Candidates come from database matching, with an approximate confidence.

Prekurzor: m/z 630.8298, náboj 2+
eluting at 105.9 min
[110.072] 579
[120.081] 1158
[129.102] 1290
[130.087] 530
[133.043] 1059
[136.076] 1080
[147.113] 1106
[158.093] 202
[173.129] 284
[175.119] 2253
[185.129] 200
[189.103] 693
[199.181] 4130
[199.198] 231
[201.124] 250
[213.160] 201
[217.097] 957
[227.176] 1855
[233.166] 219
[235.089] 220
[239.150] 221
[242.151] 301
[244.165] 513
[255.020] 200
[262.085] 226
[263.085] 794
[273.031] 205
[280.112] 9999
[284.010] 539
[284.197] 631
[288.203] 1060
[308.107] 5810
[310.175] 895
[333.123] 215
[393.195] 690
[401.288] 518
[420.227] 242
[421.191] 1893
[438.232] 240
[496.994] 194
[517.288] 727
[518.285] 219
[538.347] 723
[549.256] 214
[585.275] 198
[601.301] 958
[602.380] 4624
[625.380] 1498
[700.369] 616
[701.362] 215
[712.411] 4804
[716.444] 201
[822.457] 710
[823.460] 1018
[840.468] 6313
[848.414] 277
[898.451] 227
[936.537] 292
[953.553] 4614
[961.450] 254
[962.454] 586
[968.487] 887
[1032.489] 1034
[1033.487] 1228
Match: C(cam)FIQSSHLIR
Assignment confidence: secure
Other candidates: nothing close
Mods: carbamidomethylation on C1 | Chemical formula: C55H89N17O15S | Theoretical neutral mass: 1259.6445 Da | Cleavages seen: 8 of 9 | Organism: Homo sapiens | Neutral mass: 1259.645 Da | Order taken from the database: C1-F2
Ions assigned: 110.072 immonium H, 120.081 immonium F, 133.043 a1, 158.093 y1-NH3, 175.119 y1, 199.181 int LI-CO, 227.176 int LI, 242.151 int IQ, 280.112 a2, 288.203 y2, 308.107 b2, 393.195 a3, 401.288 y3, 421.191 b3, 538.347 y4, 625.380 y5, 712.411 y6, 822.457 y7-H2O, 840.468 y7, 953.553 y8

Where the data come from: The specimen is from Homo sapiens. Method study testing whether an ultra-tolerant (±500 Da) Sequest database search can assign the many unmatched MS/MS spectra in shotgun proteomics as peptides carrying known or unknown modifications. A deep HEK293T cell proteome dataset, fractionated into 12 fractions each acquired twice, served as test data. Sample details: strain: HEK293T; material: cells; method: Q Exactive, data-dependent MS/MS. Enzymatic digestion was performed using trypsin. Method used for fragmentation: HCD.